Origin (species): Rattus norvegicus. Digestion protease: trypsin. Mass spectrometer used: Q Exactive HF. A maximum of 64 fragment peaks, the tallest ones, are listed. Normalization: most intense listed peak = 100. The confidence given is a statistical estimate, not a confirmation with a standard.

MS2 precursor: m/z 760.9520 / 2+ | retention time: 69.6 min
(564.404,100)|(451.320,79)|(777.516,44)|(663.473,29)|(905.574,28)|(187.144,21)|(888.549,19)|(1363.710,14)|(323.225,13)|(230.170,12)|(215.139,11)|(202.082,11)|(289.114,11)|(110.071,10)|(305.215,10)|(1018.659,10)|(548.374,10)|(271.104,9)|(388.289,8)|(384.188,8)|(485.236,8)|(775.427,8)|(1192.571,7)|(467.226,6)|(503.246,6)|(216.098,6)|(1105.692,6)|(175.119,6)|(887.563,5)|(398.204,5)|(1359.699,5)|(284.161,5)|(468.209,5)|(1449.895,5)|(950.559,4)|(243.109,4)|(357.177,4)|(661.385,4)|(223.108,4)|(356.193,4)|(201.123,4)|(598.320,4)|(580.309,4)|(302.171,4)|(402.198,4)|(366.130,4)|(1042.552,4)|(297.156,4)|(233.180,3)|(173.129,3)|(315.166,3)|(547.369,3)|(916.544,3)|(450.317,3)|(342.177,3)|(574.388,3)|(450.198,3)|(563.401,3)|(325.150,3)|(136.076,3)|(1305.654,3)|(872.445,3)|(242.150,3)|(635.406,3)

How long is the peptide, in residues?
The peptide is 11 residues long.

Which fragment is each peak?
451.32 y1+ +K[TMTpro]; 564.40 y2+ +I; 663.47 y3+ +V; 777.52 y4+ +N; 905.57 y5+ +Q; 1018.66 y6+ +L; 1105.69 y7+ +S; 215.14 b2+ +TL; 302.17 b3+ +S; 503.25 b5+ +NS; 888.55 y5-NH3+; 284.16 b3-H2O+; 398.20 b4-H2O+; 485.24 b5-H2O+; 598.32 b6-H2O+; 187.14 a2+; 173.13 internal-LS-CO; 201.12 internal-LS; 202.08 internal-SN; 242.15 internal-LQ; 243.11 internal-QN; 271.10 internal-SNS-H2O; 289.11 internal-SNS; 297.16 internal-LSN-H2O; 315.17 internal-LSN; 342.18 internal-QNV; 356.19 internal-LQN; 402.20 internal-LSNS; 305.22 cleaved tag

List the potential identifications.
#1 TLSNSLQNVIK[TMTpro] - secure, 99%

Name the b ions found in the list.
b2, b3 and b5.